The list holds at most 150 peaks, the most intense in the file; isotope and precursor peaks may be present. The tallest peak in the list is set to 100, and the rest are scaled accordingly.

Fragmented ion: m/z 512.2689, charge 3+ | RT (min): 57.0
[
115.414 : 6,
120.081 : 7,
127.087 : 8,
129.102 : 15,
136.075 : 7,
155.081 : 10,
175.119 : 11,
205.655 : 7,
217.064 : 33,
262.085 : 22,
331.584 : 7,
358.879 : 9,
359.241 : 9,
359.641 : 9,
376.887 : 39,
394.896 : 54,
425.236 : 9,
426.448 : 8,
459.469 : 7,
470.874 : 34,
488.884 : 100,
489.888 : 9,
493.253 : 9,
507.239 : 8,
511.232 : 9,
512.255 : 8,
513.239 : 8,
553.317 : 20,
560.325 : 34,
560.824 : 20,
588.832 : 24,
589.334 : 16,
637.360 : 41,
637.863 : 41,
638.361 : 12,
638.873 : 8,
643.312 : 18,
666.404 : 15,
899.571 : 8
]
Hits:
  M(+15.99)NPGPGGK(+114.04)LGHALR - 99%
PTMs: oxidation on M1 and a diglycine remnant of ubiquitin on K8
Calculated mass: 1533.7834 Da
Mass error: +0.9 ppm
Bonds covered: 7 of 13
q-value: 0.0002
Source protein: Reduced folate transporter (SLC19A1, P41440)
Taxon: Homo sapiens
Observed mass: 1533.785 Da
Residues whose order the peaks leave open: M1-N2, P5-K8, G10-H11, A12-L13
Fragment assignments: 175.119 is y1, 359.241 is y3, 553.317 is y5, 666.404 is y6, 560.325 is y10++, 588.832 is y11++, 637.360 is y12++, 262.085 is b2, 560.824 is y10++ 13C, 589.334 is y11++ 13C, 637.863 is y12++ 13C, 638.361 is y12++ 13C2

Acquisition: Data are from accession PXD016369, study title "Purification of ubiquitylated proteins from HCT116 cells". The specimen is from Homo sapiens. Urea lysis with bortezomib; ubiquitylated proteins captured with biotinylated TR-TUBE and streptavidin beads, trypsin digestion, K-ε-GG antibody enrichment of di-Gly peptides, SDB/GC desalting; label-free LC-MS/MS on Q Exactive. Conditions of this sample: strain: HCT116; material: cells; health: colon carcinoma; treatment: untreated; dose: 0 M; time: 0 min; extract: di-Gly peptide enrichment of TUBE-captured ubiquitylated proteins. The proteins had been digested by trypsin. Spectra were acquired on Q Exactive.